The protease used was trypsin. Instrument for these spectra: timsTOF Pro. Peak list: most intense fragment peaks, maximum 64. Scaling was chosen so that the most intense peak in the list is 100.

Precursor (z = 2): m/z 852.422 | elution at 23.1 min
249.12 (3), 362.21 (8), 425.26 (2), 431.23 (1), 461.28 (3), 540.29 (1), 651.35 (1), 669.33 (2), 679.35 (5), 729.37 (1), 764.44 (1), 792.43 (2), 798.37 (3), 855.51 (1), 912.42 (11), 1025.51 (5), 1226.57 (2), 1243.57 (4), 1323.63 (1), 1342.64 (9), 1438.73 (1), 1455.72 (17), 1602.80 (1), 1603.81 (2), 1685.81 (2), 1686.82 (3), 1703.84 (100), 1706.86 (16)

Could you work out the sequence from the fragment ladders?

The uncharged mass of the precursor at m/z 852.422 (2+) is 1702.829 Da.

y series, reading in from the C-terminus, initial value water plus a proton (19.018):
y? 425.26: +406.24 = a stretch of undetermined residues
y? 540.29: +115.03 = D
y? 669.33: +129.04 = E
y? 798.37: +129.04 = E
y? 912.42: +114.05 = N
y? 1025.51: +113.09 = L/I
y? 1243.57: +218.06 = possibly A + M(+15.99), or M + S (order not shown)
y? 1342.64: +99.07 = V
y? 1455.72: +113.08 = L/I
y? 1602.80: +147.08 = F
Going from the last y ion to the whole peptide (MH+): 101.04 = T

Stepping through the b ions from the N-terminus, beginning from a proton (1.007):
b2 249.12: +248.11 = possibly F + T (order not shown)
b3 362.21: +113.09 = L/I
b4 461.28: +99.07 = V
b? 679.35: +218.07 = possibly A + M(+15.99), or M + S (order not shown)
b? 792.43: +113.08 = L/I

These singly charged ions give only part of the sequence: TFLV[218.07]LNEED[406.24]. Leu and Ile weigh the same, so both are written L.

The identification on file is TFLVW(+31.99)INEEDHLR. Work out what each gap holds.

218.07 = W(+31.99) (calculated 218.069)
406.24 = HLR (calculated 406.244)
Whole peptide: calculated 1702.831 Da, measured 1702.829.

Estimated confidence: very likely
Marked peaks:
mz,ion
249.12,b2
362.21,b3
425.26,y3
431.23,int. LVW(+31.99)
461.28,b4
540.29,y4
651.35,a5
669.33,y5
679.35,b5
764.44,a6
792.43,b6
798.37,y6
912.42,y7
1025.51,y8
1243.57,y9
1342.64,y10
1455.72,y11
1602.80,y12
1603.81,y12 isotope
1703.84,precursor